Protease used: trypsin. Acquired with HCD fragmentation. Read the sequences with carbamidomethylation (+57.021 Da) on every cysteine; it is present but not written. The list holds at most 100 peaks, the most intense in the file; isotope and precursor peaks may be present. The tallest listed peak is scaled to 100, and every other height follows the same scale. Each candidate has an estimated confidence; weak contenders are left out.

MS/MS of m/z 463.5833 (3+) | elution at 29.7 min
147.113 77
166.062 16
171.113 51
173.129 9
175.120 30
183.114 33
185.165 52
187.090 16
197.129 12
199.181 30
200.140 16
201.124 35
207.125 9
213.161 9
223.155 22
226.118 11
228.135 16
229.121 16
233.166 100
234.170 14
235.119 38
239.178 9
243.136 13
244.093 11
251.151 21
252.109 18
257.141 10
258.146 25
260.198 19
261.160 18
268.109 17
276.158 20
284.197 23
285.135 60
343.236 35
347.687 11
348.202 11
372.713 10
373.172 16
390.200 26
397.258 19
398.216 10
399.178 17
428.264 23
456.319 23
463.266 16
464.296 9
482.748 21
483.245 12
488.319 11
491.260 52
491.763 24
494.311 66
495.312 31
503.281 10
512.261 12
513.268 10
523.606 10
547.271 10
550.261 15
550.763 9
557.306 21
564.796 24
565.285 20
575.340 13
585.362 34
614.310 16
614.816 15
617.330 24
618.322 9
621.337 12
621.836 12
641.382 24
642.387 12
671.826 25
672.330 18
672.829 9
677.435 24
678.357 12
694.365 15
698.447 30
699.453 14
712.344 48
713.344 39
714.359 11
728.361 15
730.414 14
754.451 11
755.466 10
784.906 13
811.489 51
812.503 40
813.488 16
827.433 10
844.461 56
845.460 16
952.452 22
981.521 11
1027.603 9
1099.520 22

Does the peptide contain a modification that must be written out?
No, nothing to report.

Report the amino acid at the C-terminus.
Lysine [K].

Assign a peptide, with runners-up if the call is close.
  FLFHNLNINEK: 99%

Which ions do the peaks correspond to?
ion	m/z
y1	147.113
y3-NH3++	187.090
a2	233.166
a2 isotope	234.170
y4-H2O++	243.136
y2-H2O	258.146
b2	261.160
y2	276.158
y3-NH3	373.172
y3	390.200
int FHN	399.178
y8-NH3++	482.748
y8-NH3++ isotope	483.245
y8++	491.260
y8++ isotope	491.763
y4	503.281
int LFHN	512.261
b9++	557.306
y9++	564.796
y5	617.330
y10++	621.337
y10++ isotope	621.836
y6	730.414
y7-NH3	827.433
y7	844.461
y7 isotope	845.460
y8	981.521
Probably mixed in: LGLFPHIK (2+, m/z 462.79): b2 171.113, y2 260.198, b3 284.197, y3 397.258, y4 494.311, y5 641.382, y7 811.489